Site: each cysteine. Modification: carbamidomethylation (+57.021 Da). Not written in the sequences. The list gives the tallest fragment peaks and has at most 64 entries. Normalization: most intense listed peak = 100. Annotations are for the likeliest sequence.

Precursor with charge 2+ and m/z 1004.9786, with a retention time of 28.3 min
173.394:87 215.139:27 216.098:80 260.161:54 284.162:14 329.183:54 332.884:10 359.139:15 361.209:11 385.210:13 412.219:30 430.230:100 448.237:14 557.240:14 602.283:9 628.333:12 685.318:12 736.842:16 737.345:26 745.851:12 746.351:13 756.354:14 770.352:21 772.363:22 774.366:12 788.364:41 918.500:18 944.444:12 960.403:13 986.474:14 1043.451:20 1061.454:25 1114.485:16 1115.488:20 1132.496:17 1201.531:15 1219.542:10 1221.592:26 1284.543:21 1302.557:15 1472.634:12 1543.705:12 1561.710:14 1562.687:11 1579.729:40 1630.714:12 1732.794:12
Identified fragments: [(260.161, "y2"), (361.209, "y3"), (448.237, "y4"), (1221.592, "y12"), (1579.729, "y15"), (216.098, "b2"), (329.183, "b3"), (430.230, "b4"), (628.333, "b6"), (788.364, "b7"), (986.474, "b9"), (1561.710, "b15"), (1562.687, "y15-17"), (412.219, "b4-18"), (770.352, "b7-18"), (1543.705, "b15-18"), (1732.794, "b17-17"), (215.139, "internal LT"), (359.139, "internal PTC"), (557.240, "internal PTCPT"), (602.283, "internal PTSTTN")]
Best match: SQLTPTCPTSTTNTASTLQ
Chance of being right: 0.99
Chemical formula: C81H137N23O34S; Monoisotopic mass: 2007.9419 Da; Explained intensity: 56%; Bond coverage: 9 of 18; Source protein: Protein translocase subunit SecD (secD, A0A0D8FXC6); Residues: 131-149; Specificity: one end was not made by the enzyme; Order not shown by the fragments: S1-Q2, P5-T6, P8-T9, S10-A15, L18-Q19

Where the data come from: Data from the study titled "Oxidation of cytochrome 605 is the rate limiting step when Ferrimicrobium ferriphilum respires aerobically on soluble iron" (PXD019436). Biological source: Ferrimicrobium acidiphilum DSM 19497. Sample conditions: run type: fraction series; strain: DSM 19497; material: cells; fraction: basic reverse phase fraction 06. Cleaved with trypsin. MS instrument: Orbitrap Fusion | fragmentation: HCD.